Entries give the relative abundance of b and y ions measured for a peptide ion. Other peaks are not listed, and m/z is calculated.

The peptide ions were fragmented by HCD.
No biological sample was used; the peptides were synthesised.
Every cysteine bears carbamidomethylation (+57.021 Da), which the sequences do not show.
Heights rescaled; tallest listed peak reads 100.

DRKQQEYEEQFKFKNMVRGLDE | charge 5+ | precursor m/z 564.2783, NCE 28
"148.0604","100" "y1"
"263.0874","21" "y2"
"264.6481","2" "b4^2"
"272.1353","2" "b2"
"328.6774","5" "b5^2"
"393.1987","9" "b6^2"
"400.2303","7" "b3"
"474.7303","7" "b7^2"
"495.2624","5" "y12^3"
"528.2889","7" "b4"
"531.2740","12" "y9^2"
"539.2516","16" "b8^2"
"589.2940","21" "y5"
"603.7729","14" "b9^2"
"604.8082","9" "y10^2"
"628.9795","14" "b14^3"
"667.8022","7" "b10^2"
"688.3624","16" "y6"
"742.3900","7" "y12^2"
"819.4029","7" "y7"

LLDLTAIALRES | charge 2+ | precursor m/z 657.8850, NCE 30
"106.0499","1" "y1"
"227.1754","38" "b2"
"342.2024","100" "b3"
"391.1936","20" "y3"
"455.2864","9" "b4"
"504.2776","23" "y4"
"540.8424","1" "b10^2"
"556.3341","9" "b5"
"575.3148","63" "y5"
"627.3712","14" "b6"
"688.3988","62" "y6"
"740.4553","3" "b7"
"759.4359","83" "y7"
"811.4924","2" "b8"
"860.4836","98" "y8"
"973.5677","27" "y9"
"1080.6776","3" "b10"
"1088.5946","80" "y10"
"1201.6787","8" "y11"

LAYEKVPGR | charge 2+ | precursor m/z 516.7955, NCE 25
"175.1190","2" "y1"
"185.1284","15" "b2"
"232.1404","1" "y2"
"278.6819","3" "y5^2"
"303.1683","3" "b5^2"
"329.1932","34" "y3"
"343.2032","3" "y6^2"
"348.1918","9" "b3"
"424.7349","100" "y7^2"
"428.2616","26" "y4"
"460.2534","39" "y8^2"
"477.2344","10" "b4"
"556.3566","25" "y5"
"605.3293","3" "b5"
"685.3992","15" "y6"
"704.3978","9" "b6"
"848.4625","12" "y7"
"919.4996","2" "y8"

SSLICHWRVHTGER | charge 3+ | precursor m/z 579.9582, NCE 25
"288.1554","18" "b3"
"520.7728","27" "y8^2"
"589.3023","27" "y9^2"
"669.3176","100" "y10^2"
"725.8597","73" "y11^2"
"782.4017","45" "y12^2"

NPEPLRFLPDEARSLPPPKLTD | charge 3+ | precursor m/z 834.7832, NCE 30
"134.0448","3" "y1"
"212.1030","6" "b2"
"235.0925","21" "y2"
"341.1456","6" "b3"
"348.1765","8" "y3"
"427.7296","2" "b7^2"
"476.2715","2" "y4"
"484.2766","5" "y9^2"
"573.3243","6" "y5"
"597.8457","11" "y11^2"
"662.3670","8" "y12^2"
"670.3770","6" "y6"
"707.3835","3" "b6"
"767.4298","12" "y7"
"768.4069","12" "y14^2"
"811.9179","12" "b14^2"
"854.4519","17" "b7"
"868.4600","100" "b15^2"
"916.9863","15" "b16^2"
"965.5127","12" "b17^2"
"967.5459","5" "y9"
"976.5336","3" "y17^2"
"1014.0391","5" "b18^2"
"1078.0865","36" "b19^2"
"1081.6021","3" "y19^2"
"1134.6285","6" "b20^2"
"1179.6157","9" "b10"
"1308.6583","6" "b11"

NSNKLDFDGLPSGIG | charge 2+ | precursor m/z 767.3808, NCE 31
"189.1234","7" "y2"
"202.0822","4" "b2"
"246.1448","5" "y3"
"316.1252","3" "b3"
"333.1768","6" "y4"
"430.2296","100" "y5"
"444.2201","4" "b4"
"496.2276","4" "b9^2"
"552.7697","4" "b10^2"
"557.3042","7" "b5"
"600.3351","2" "y7"
"601.2960","2" "b11^2"
"672.3311","9" "b6"
"673.3228","2" "b13^2"
"819.3995","6" "b7"
"934.4265","5" "b8"
"991.4479","16" "b9"
"1104.5320","52" "b10"
"1345.6383","7" "b13"

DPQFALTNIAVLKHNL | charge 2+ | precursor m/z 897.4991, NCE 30
"213.0870","15" "b2"
"246.1448","8" "y2"
"341.1456","77" "b3"
"383.2037","87" "y3"
"488.2140","67" "b4"
"511.2987","59" "y4"
"559.2511","100" "b5"
"618.3771","3" "y11^2"
"624.3828","56" "y5"
"653.8957","5" "y12^2"
"672.3351","51" "b6"
"723.4512","26" "y6"
"727.4299","13" "y13^2"
"773.3828","23" "b7"
"774.9303","13" "b14^2"
"791.4592","13" "y14^2"
"794.4883","51" "y7"
"831.9517","21" "b15^2"
"839.9856","100" "y15^2"
"887.4258","8" "b8"
"907.5724","15" "y8"
"1000.5098","23" "b9"
"1021.6153","33" "y9"
"1071.5470","13" "b10"
"1122.6630","74" "y10"
"1170.6154","10" "b11"
"1235.7471","59" "y11"
"1283.6995","5" "b12"
"1306.7842","67" "y12"
"1453.8525","38" "y13"
"1581.9111","5" "y14"

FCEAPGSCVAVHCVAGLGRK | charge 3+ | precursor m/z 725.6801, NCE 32
"147.1128","5" "y1"
"308.1064","29" "b2"
"437.1489","22" "b3"
"499.2716","2" "y9^2"
"508.1860","10" "b4"
"530.3409","5" "y5"
"584.3244","2" "y11^2"
"601.3780","4" "y6"
"700.4464","2" "y7"
"713.8739","2" "y13^2"
"757.3900","5" "y14^2"
"785.9007","8" "y15^2"
"834.4271","100" "y16^2"
"860.4771","9" "y8"
"869.9456","25" "y17^2"
"934.4669","25" "y18^2"
"997.5360","18" "y9"
"1014.4822","2" "y19^2"
"1096.6044","6" "y10"
"1167.6415","8" "y11"

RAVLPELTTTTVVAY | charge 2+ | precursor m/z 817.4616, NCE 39
"182.0812","36" "y1"
"228.1455","1" "b2"
"253.1183","17" "y2"
"327.2139","7" "b3"
"390.2423","21" "b7^2"
"440.2980","52" "b4"
"440.7662","42" "b8^2"
"491.2900","2" "b9^2"
"666.3933","100" "b6"
"779.4774","64" "b7"
"880.5251","41" "b8"
"981.5728","14" "b9"
"1082.6205","4" "b10"
"1183.6681","15" "b11"
"1282.7366","11" "b12"
"1381.8049","2" "b13"

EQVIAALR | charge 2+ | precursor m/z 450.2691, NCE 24
"175.1190","6" "y1"
"258.1085","24" "b2"
"272.1843","5" "y5^2"
"288.2030","8" "y2"
"321.7185","4" "y6^2"
"357.1768","8" "b3"
"359.2401","28" "y3"
"430.2773","100" "y4"
"543.3613","78" "y5"
"642.4297","59" "y6"

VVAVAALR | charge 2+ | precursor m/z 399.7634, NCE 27
"175.1190","4" "y1"
"199.1441","24" "b2"
"270.1812","9" "b3"
"359.2401","4" "y3"
"430.2773","19" "y4"
"529.3456","16" "y5"
"600.3828","100" "y6"
"699.4512","8" "y7"

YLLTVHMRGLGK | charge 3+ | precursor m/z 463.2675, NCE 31
"147.1128","4" "y1"
"204.1343","7" "y2"
"277.1547","20" "b2"
"374.2398","2" "y4"
"399.7238","40" "y7^2"
"449.2580","25" "y8^2"
"499.7818","43" "y9^2"
"530.3409","4" "y5"
"556.3239","100" "y10^2"
"612.8659","24" "y11^2"
"661.3814","15" "y6"
"798.4403","20" "y7"
"897.5087","8" "y8"
"998.5564","5" "y9"

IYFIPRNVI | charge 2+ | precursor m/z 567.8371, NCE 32
"132.1019","2" "y1"
"277.1547","51" "b2"
"299.6872","2" "y5^2"
"424.2231","14" "b3"
"501.3144","2" "y4"
"598.3671","84" "y5"
"711.4512","26" "y6"
"858.5196","100" "y7"
"904.5040","2" "b7"
"1003.5724","1" "b8"
"1021.5829","20" "y8"